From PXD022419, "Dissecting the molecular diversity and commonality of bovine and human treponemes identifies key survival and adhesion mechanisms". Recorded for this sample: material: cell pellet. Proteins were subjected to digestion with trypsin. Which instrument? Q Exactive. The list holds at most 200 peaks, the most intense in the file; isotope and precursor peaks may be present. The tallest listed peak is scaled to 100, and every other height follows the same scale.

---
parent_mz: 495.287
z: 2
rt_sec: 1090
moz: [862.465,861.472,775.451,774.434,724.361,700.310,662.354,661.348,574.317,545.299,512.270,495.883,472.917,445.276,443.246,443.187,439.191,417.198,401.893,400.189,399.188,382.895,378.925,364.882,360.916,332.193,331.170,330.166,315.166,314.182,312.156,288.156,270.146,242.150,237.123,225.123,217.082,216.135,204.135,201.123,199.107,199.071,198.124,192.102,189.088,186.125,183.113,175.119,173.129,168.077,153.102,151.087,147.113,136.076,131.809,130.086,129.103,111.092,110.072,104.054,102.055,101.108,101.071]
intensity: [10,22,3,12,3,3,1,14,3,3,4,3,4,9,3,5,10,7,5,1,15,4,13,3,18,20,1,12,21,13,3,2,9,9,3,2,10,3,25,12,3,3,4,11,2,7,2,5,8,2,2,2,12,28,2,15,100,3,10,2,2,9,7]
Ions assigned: 147.113: y1 | 204.135: y2 | 332.193: y3 | 445.276: y4 | 574.317: y5 | 661.348: y6 | 774.434: y7 | 861.472: y8 | 216.135: b2 | 545.299: b5 | 129.103: y1-18 | 130.086: y1-17 | 186.125: y2-18 | 314.182: y3-18 | 315.166: y3-17 | 198.124: b2-18 | 199.107: b2-17 | 101.108: a1 | 270.146: int(SLS-18) | 288.156: int(SLS) | 312.156: int(LSE-18) | 330.166: int(LSE) | 417.198: int(SLSE) | 101.071: Imm-Q | 102.055: Imm-E | 331.170: int(LSE) isotope | 662.354: y6 isotope
Proposed sequence: KSLSEIQGK
Certainty: 0.99
PTMs: none
Molecular formula: C42H76N12O15
Monoisotopic mass: 988.5553 Da
Intensity explained: 60%
Source protein: DNA-directed RNA polymerase subunit alpha (rpoA, A0A0B7GX48)
Protein positions: 311-319
Measured neutral mass: 988.559 Da
Residues whose order the peaks leave open: none